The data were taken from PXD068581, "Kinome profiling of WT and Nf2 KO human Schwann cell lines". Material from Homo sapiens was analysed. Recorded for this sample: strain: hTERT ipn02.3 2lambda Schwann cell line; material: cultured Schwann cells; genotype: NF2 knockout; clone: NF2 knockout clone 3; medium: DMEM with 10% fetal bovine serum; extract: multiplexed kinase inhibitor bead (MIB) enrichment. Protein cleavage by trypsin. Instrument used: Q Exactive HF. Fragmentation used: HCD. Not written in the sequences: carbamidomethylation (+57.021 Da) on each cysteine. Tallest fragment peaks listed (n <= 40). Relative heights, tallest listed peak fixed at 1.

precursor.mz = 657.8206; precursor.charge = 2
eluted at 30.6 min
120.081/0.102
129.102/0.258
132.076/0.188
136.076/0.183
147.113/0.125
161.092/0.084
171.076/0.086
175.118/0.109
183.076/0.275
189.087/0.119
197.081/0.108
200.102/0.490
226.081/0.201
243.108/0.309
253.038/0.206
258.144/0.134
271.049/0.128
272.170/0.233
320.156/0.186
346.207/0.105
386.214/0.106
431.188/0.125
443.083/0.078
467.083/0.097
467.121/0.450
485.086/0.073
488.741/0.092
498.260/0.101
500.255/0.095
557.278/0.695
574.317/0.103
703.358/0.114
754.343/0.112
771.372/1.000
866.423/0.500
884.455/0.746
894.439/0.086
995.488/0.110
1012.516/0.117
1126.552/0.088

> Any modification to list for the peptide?
No, nothing to report.

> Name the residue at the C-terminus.
It is arginine (R).

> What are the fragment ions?
161.092 a2; 171.076 b2-H2O; 175.118 y1; 189.087 b2; 243.108 int NQ; 272.170 y2; 386.214 y3; 431.188 b4; 500.255 y4; 557.278 y5; 754.343 y7-NH3; 771.372 y7; 884.455 y8; 995.488 y9-NH3; 1012.516 y9; 1126.552 y10

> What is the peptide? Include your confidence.
1. STNQLDVGNNPR (confidence 0.99)

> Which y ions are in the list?
y1, y2, y3, y4, y5, y7, y8, y9 and y10.